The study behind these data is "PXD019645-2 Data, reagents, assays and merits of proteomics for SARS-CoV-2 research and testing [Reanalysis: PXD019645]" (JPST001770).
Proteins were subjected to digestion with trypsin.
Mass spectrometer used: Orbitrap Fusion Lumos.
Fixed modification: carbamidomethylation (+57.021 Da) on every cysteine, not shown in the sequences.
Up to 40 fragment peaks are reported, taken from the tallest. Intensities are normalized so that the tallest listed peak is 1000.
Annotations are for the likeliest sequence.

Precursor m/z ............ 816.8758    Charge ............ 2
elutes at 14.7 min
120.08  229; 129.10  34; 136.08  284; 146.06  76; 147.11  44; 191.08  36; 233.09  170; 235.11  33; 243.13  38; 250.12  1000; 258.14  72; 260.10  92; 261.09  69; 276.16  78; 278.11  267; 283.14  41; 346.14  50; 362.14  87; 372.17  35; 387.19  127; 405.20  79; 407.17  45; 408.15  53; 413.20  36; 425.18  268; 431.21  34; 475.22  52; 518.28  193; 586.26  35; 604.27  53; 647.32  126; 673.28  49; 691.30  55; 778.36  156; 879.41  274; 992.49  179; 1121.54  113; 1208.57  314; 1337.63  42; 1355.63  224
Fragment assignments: 147.11 y_1+ +K, 276.16 y_2+ +E, 405.20 y_3+ +E, 518.28 y_4+ +L, 647.32 y_5+ +E, 778.36 y_6+ +M, 879.41 y_7+ +T, 992.49 y_8+ +L, 1121.54 y_9+ +E, 1208.57 y_10+ +S, 1355.63 y_11+ +F, 278.11 b_2+ +NY, 425.18 b_3+ +F, 129.10 y_1-H2O+, 258.14 y_2-H2O+, 387.19 y_3-H2O+, 1337.63 y_11-H2O+, 260.10 b_2-H2O+, 261.09 b_2-NH3+, 407.17 b_3-H2O+, 408.15 b_3-NH3+, 250.12 a_2+, 235.11 int(FS), 243.13 int(EL), 362.14 int(TME), 372.17 int(ELE), 431.21 int(SELT), 475.22 int(ELTM), 120.08 F immonium, 136.08 Y immonium
Top candidate: NYFSELTMELEEK
P(correct): 99%
Mods: none
Bond coverage: 11 of 12
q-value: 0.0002
Order taken from the database: N1-Y2